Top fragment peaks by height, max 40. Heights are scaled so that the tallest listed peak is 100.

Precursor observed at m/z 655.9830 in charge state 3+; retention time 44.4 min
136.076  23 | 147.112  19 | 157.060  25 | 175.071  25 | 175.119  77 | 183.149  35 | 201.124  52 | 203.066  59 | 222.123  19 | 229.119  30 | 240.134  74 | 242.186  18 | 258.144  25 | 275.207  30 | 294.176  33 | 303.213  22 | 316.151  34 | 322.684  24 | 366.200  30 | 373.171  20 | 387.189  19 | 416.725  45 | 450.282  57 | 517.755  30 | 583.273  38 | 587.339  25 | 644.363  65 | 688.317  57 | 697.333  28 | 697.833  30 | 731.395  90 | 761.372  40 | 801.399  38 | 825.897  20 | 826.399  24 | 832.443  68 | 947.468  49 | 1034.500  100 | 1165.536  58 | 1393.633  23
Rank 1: SDIEKDIMSDTSGHFKR
Conf.: secure, 99%
Calculated monoisotopic mass: 1964.9262 Da
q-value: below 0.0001
Protein: Annexin (DPMN_055249, A0A9D4HQH4)
Protein positions: 135-151
Taxon: Dreissena polymorpha
Measured neutral mass: 1964.927 Da
Residues whose order the peaks leave open: S1-D2
Assigned peaks:
a2: 175.071
y1: 175.119
internal DI-28: 201.124
b2: 203.066
internal DI: 229.119
internal EK-18: 240.134
internal EK: 258.144
y4^2: 294.176
y2: 303.213
b3: 316.151
y5^2: 322.684
y6^2: 366.200
internal EKD: 373.171
y7^2: 416.725
y3: 450.282
y9^2: 517.755
y10^2: 583.273
y4: 587.339
y5: 644.363
b6: 688.317
y12^2: 697.333
y12^2+i: 697.833
y6: 731.395
y13^2: 761.372
b7: 801.399
y14^2: 825.897
y14^2+i: 826.399
y7: 832.443
y8: 947.468
y9: 1034.500
y10: 1165.536
y12: 1393.633

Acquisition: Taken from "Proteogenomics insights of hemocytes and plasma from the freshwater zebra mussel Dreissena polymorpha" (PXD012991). The analysed material came from Dreissena polymorpha. The digest was prepared with trypsin. What were the spectra measured on? Q Exactive.